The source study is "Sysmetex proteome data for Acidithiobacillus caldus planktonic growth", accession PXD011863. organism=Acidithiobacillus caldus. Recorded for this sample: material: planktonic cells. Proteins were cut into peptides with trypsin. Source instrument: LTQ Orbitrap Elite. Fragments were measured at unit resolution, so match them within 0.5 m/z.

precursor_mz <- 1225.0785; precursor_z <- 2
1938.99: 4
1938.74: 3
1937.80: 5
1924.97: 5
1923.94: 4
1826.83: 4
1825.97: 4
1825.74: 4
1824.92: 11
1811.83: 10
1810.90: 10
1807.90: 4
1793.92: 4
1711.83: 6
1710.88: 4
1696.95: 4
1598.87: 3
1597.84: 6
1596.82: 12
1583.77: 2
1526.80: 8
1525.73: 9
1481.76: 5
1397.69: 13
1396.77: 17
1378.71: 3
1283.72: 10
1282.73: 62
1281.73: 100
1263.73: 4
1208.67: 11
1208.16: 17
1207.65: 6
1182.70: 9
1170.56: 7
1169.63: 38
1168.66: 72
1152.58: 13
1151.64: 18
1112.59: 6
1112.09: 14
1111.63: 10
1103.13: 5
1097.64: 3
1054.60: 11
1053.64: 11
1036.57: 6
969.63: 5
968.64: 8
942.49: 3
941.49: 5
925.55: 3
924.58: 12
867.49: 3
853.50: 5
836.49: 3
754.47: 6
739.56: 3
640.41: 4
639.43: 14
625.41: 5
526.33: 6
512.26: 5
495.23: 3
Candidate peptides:
1. INHFLNNAEDPSETLDLSYEK | confident
Modifications: none
Calculated monoisotopic mass: 2448.1445 Da
Error: -0.8 ppm
Backbone bonds with an ion: 14 of 20
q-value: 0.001
Protein match: Phage shock protein A (BAE27_15625, A0A1E7YIJ3)
Measured neutral mass: 2448.142 Da
Order not fixed by the main ion series: I1-N2, H3-F4, P11-S12, S18-K21
Ions assigned:
- b4-NH3, 495.23
- b4, 512.26
- y4, 526.33
- b5, 625.41
- y5, 639.43
- y5 M+1, 640.41
- b6, 739.56
- y6, 754.47
- b7-NH3, 836.49
- b7, 853.50
- y7, 867.49
- b8, 924.58
- b8 M+1, 925.55
- y8, 968.64
- b9-NH3, 1036.57
- b9, 1053.64
- y9, 1097.64
- y19++, 1111.63
- b10-NH3, 1151.64
- b10-NH3 M+1, 1152.58
- b10, 1168.66
- b10 M+1, 1169.63
- y11-H2O, 1263.73
- y11, 1281.73
- y11 M+1, 1282.73
- y12-H2O, 1378.71
- y12, 1396.77
- y12 M+1, 1397.69
- b13, 1481.76
- y13, 1525.73
- y13 M+1, 1526.80
- y14, 1596.82
- y14 M+1, 1597.84
- y15, 1710.88
- b16-NH3, 1793.92
- y16-NH3, 1807.90
- b16, 1810.90
- b16 M+1, 1811.83
- y16, 1824.92
- y16 M+1, 1825.74
- b17, 1923.94
- b17 M+1, 1924.97